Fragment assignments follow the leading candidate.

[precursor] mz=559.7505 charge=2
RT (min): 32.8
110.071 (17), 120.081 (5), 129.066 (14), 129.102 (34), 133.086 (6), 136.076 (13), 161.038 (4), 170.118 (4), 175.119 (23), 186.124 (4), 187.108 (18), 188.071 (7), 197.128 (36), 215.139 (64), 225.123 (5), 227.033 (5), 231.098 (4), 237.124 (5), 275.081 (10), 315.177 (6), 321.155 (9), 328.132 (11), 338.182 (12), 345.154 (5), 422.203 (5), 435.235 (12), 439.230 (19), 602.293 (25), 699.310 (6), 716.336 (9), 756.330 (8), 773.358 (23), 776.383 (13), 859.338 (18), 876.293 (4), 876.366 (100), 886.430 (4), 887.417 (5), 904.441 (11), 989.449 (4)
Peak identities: 136.076 = Y immonium, 161.038 = internal-CG, 175.119 = y1, 215.139 = a2, 225.123 = b2-H2O, 275.081 = internal-CGN, 321.155 = y2-NH3, 328.132 = b3-H2O, 338.182 = y2, 422.203 = y3-NH3, 439.230 = y3, 602.293 = y4, 699.310 = y5-NH3, 716.336 = y5, 756.330 = y6-NH3, 773.358 = y6, 859.338 = y7-NH3, 876.366 = y7, 989.449 = y8
Top hit: EICGNYTYR [very strong]
Chemical formula: C48H71N13O16S; Monoisotopic mass: 1117.4862 Da; Error: +0.2 ppm; Intensity explained: 62%; Bond coverage: 8 of 8; Organism: Homo sapiens; Precursor neutral mass: 1117.486 Da; Residues whose order the peaks leave open: none

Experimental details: Organism: Homo sapiens. Experimental condition: material: lung tumor tissue; clinical group: non-small cell lung carcinoma; extract: MHC class I immunoprecipitation (W6/32), eluted peptides. Protease: none. Instrument for these spectra: orbitrap.